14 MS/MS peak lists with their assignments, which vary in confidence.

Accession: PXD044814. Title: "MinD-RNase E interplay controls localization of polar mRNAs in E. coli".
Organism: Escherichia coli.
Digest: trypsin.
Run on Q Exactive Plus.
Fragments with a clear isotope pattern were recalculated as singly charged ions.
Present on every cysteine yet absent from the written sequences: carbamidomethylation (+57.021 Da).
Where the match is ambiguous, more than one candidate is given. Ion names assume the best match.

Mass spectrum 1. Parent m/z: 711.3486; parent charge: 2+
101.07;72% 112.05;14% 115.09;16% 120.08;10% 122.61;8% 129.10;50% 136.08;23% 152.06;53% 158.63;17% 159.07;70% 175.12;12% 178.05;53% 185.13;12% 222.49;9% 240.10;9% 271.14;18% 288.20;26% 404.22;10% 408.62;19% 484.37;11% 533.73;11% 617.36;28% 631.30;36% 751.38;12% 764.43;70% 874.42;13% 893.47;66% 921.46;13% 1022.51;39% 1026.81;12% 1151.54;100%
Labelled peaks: 175.12 = y1 +R, 288.20 = y2 +L, 617.36 = y5 +SLE, 764.43 = y6 +F, 893.47 = y7 +E, 1022.51 = y8 +E, 1151.54 = y9 +E, 271.14 = b3 +AAQ, 631.30 = y10-H2O²⁺, 115.09 = a2, 101.07 = Q immonium, 120.08 = F immonium
Shortlist:
- AAQEEEFSLELR, 0.99

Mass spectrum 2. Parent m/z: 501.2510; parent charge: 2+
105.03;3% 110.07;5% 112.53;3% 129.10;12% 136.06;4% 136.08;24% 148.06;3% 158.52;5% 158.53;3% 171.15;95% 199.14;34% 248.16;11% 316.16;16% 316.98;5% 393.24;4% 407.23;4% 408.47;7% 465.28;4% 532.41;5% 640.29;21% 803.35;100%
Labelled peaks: 248.16 = y2 +TK, 640.29 = y6, 803.35 = y7 +Y, 199.14 = b2 +VV, 129.10 = y1-H2O, 171.15 = a2, 136.08 = Y immonium
Shortlist:
- VVYGGYDTK, 0.90

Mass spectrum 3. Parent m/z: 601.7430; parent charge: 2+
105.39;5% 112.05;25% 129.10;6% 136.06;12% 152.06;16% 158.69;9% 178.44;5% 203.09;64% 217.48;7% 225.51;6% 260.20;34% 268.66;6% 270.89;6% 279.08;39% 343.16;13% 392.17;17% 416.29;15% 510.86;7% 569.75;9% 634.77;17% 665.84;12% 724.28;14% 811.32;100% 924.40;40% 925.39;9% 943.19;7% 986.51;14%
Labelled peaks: 724.28 = y6, 811.32 = y7 +S, 924.40 = y8 +I, 279.08 = b2 +MM[+15.9949], 392.17 = b3 +I, 569.75 = precursor-CH4SO²⁺
Shortlist:
- MM[+15.9949]ISGSMCNR, 0.50
- M[+15.9949]MISGSMCNR, 0.40

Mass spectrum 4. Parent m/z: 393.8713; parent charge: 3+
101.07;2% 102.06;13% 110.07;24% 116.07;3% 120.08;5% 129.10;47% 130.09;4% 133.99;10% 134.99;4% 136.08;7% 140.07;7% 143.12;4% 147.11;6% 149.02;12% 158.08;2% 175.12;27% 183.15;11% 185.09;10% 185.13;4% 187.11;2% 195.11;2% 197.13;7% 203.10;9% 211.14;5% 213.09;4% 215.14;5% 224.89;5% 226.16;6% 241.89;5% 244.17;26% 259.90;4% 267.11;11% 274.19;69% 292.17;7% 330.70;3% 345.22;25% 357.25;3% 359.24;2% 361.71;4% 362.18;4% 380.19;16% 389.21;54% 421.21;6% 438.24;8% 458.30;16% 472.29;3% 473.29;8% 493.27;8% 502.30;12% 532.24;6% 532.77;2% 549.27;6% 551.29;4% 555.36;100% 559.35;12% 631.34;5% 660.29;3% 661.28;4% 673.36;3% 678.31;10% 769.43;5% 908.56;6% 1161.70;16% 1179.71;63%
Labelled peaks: 175.12 = y1 +R, 274.19 = y2 +V, 389.21 = y3 +D, 195.11 = y3²⁺, 502.30 = y4 +I, 631.34 = y5 +E, 292.17 = b2 +KY, 421.21 = b3 +E, 549.27 = b4 +Q, 678.31 = b5 +E, 532.24 = b4-NH3, 660.29 = b5-H2O, 661.28 = b5-NH3, 101.07 = Q immonium, 102.06 = E immonium, 136.08 = Y immonium
Shortlist:
- KYEQEIDVR, 0.99

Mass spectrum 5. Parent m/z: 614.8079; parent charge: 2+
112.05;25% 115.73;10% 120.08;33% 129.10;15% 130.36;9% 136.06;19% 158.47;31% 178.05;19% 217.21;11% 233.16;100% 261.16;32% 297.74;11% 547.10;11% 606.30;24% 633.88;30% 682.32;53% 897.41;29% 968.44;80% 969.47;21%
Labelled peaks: 682.32 = y6, 897.41 = y8 +TN, 968.44 = y9 +A, 261.16 = b2 +FI, 233.16 = a2, 606.30 = precursor-NH3²⁺, 120.08 = F immonium
Shortlist:
- FIATNPDTHGR, 0.90

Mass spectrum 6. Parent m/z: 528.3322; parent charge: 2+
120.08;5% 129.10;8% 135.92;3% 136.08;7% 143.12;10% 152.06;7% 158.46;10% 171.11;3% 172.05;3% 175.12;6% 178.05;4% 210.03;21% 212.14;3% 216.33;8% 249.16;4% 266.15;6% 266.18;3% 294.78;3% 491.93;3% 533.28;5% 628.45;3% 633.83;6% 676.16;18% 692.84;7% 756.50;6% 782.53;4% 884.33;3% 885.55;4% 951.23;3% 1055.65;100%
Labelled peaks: 175.12 = y1 +R, 628.45 = y5, 756.50 = y6 +Q, 885.55 = y7 +E, 171.11 = b2 +GL, 143.12 = a2, 1055.65 = precursor
Shortlist:
- GLEQLKVIR, 0.90

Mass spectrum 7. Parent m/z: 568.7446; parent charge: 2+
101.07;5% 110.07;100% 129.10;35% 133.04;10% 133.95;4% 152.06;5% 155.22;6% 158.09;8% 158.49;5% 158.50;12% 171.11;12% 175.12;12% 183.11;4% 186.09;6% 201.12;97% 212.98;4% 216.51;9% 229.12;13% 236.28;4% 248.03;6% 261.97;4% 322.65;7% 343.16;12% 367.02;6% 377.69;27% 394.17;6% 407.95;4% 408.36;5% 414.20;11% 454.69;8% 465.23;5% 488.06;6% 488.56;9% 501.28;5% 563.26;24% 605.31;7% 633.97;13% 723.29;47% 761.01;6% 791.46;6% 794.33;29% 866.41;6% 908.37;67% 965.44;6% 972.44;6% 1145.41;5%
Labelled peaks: 175.12 = y1 +R, 563.26 = y5, 723.29 = y6 +C, 794.33 = y7 +A, 908.37 = y8 +N, 454.69 = y8²⁺, 229.12 = b2 +DI, 343.16 = b3 +N, 414.20 = b4 +A, 158.09 = y1-NH3, 201.12 = a2, 186.09 = int. NA, 133.04 = C(cam) immonium
Shortlist:
- DINACGEMAR, 0.99

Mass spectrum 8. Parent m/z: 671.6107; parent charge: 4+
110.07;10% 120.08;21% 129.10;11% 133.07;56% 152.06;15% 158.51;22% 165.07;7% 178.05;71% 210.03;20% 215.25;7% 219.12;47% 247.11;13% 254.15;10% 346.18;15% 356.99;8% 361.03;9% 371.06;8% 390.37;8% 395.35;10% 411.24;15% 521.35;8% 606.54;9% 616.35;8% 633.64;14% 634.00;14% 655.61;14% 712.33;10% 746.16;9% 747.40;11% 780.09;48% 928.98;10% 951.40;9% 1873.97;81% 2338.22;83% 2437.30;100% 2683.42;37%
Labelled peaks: 616.35 = y11²⁺, 411.24 = y11³⁺, 1873.97 = y17, 2338.22 = y21, 780.09 = y21³⁺, 2437.30 = y22 +V, 247.11 = b2 +M[+15.9949]V, 346.18 = b3 +V, 928.98 = y17-NH3²⁺, 219.12 = a2, 655.61 = precursor-CH4SO⁴⁺, 110.07 = H immonium, 120.08 = F immonium
Shortlist:
- M[+15.9949]VVTLIHPIAMDDGLRFAIREGGR, 0.60

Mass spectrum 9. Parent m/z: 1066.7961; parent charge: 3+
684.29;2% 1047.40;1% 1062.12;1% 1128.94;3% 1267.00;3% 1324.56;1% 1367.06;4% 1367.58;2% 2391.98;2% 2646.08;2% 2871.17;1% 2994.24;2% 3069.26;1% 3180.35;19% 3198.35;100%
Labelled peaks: 1367.58 = y11, 684.29 = y11²⁺, 1047.40 = y18²⁺, 1128.94 = y19²⁺ +Y, 1267.00 = y21²⁺ +YL, 2646.08 = y22 +L, 1367.06 = y23²⁺ +S, 2391.98 = b20, 3198.35 = precursor
Shortlist:
- LTNHSLYLYGHCAEGDCREDEHAHEGK, 0.90

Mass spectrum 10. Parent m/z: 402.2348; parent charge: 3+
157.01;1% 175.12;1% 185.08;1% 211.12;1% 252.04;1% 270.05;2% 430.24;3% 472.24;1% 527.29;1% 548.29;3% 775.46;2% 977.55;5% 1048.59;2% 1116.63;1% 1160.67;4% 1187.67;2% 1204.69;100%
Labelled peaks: 175.12 = y1 +R, 775.46 = y6, 977.55 = y8 +TT, 430.24 = b4, 527.29 = b5 +P, 548.29 = y4-NH3, 1116.63 = y9-NH3, 211.12 = b2-NH3, 1204.69 = precursor
Shortlist:
- ARTTPIARYR, 0.90

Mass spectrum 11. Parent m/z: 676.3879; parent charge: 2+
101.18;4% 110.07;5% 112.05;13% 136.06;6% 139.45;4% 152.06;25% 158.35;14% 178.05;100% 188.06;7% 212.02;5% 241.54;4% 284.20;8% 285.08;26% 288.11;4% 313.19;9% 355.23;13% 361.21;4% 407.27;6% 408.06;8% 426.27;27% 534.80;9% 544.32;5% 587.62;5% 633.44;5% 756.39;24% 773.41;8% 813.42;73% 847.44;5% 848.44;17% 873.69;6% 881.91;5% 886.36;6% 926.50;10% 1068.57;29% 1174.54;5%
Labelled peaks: 544.32 = y5, 756.39 = y7 +PD, 813.42 = y8 +G, 926.50 = y9 +L, 1068.57 = y11 +AA, 534.80 = y11²⁺, 284.20 = b3 +GII, 355.23 = b4 +A, 426.27 = b5 +A, 313.19 = int. KPS
Shortlist:
- GIIAALGPDGKPSR, 0.90

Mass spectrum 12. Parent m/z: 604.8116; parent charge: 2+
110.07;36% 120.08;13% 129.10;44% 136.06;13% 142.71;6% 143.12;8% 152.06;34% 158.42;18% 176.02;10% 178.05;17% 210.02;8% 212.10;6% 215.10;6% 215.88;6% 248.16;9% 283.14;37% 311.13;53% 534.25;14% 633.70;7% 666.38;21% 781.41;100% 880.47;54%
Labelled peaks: 248.16 = y2 +TK, 666.38 = y6, 781.41 = y7 +D, 880.47 = y8 +V, 129.10 = y1-H2O, 311.13 = b4-H2O, 215.10 = int. VD, 120.08 = F immonium
Shortlist:
- EAGAVDATFVTK, 0.90

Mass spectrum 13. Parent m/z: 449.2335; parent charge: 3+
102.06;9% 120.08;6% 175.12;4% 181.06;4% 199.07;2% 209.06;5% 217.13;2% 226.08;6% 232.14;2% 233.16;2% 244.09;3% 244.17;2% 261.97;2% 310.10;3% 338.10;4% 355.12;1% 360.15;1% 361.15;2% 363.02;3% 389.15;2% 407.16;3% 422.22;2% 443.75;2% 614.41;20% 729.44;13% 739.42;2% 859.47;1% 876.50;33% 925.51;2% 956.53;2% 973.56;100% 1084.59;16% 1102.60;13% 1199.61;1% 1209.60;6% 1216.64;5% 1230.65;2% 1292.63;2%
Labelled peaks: 175.12 = y1 +R, 614.41 = y5, 729.44 = y6 +D, 876.50 = y7 +F, 973.56 = y8 +P, 1102.60 = y9 +E, 1216.64 = y10 +N, 244.09 = b2 +EN, 956.53 = y8-NH3, 1084.59 = y9-H2O, 1199.61 = y10-NH3, 226.08 = b2-H2O, 355.12 = b3-H2O, 102.06 = a1, 360.15 = int. PFD, 120.08 = F immonium
Shortlist:
- ENEPFDVALRR, 0.99

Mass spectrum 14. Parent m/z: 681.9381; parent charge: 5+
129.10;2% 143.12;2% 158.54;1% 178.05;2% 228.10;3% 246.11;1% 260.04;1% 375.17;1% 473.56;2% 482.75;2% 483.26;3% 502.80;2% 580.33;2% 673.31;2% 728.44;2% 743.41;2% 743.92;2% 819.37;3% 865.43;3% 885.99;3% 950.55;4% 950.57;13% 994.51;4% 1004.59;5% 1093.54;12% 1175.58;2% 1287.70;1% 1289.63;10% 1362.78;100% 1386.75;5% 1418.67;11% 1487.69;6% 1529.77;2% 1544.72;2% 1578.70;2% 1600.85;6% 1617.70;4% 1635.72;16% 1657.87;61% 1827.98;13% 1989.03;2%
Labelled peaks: 1386.75 = y11, 743.41 = y12²⁺ +V, 1600.85 = y13 +D, 1657.87 = y14 +G, 885.99 = y15²⁺ +I, 1827.98 = y16 +G, 994.51 = y17²⁺ +C, 1175.58 = b10, 1289.63 = b11 +N, 1418.67 = b12 +E, 473.56 = b12³⁺, 1578.70 = b13 +C, 1635.72 = b14 +G, 129.10 = y1-H2O, 1617.70 = b14-H2O, 743.92 = y12²⁺ 13C
Shortlist:
- TTKLHVHDENNECGIGDVVEIRECRPLSK, 0.90